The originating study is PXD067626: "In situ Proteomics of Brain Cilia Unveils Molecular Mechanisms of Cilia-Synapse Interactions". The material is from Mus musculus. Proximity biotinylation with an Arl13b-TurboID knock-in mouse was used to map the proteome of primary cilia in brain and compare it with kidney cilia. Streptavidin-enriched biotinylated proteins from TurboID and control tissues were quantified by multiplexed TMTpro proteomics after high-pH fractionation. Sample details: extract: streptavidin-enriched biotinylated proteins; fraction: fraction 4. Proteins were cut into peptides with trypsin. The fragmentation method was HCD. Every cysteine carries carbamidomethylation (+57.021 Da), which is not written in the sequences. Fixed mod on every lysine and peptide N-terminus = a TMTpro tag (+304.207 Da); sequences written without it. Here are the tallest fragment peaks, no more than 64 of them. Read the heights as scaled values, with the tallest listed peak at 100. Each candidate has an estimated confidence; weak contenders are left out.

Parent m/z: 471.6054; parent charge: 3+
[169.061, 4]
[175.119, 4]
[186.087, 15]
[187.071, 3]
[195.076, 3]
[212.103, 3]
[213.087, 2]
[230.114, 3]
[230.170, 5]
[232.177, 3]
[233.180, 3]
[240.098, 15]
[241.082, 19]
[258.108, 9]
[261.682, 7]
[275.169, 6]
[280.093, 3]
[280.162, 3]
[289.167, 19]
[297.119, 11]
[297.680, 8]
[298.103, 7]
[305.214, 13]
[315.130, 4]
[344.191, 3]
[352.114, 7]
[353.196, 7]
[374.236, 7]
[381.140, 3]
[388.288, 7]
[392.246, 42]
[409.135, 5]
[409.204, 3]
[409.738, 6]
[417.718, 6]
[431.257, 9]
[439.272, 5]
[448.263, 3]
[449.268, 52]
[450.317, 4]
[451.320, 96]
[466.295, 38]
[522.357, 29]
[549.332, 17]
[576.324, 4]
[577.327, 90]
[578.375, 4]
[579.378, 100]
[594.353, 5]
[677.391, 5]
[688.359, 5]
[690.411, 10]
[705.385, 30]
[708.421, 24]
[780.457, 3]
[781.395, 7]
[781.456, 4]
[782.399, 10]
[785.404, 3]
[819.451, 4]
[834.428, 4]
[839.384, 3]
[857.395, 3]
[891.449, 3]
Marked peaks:
y3	579.378
y1	451.320
b3	577.327
b2	449.268
b1	392.246
b4	705.385
y2	522.357
y4	708.421
a3	549.332
int(QE-H2O)	240.098
int(GQ)	186.087
intact tag	305.214
int(QEG-H2O)	297.119
y4-H2O	690.411
int(QE)	258.108
b2-H2O	431.257
y2^2	261.682
y5-H2O^2	409.738
b4-NH3	688.359
a4	677.391
int(EG-H2O)	169.061
y5-NH3	819.451
b5	834.428
int(QEG)	315.130
b6	891.449
int(QE-CO)	230.114
int(EG)	187.071
Sequences that fit:
1) SGQQEGAK (prob. 0.99)
PTMs: only the fixed ones | Chemical formula: C47[13C]14H103N13[15N]4O20 | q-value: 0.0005 | Neutral mass: 1411.794 Da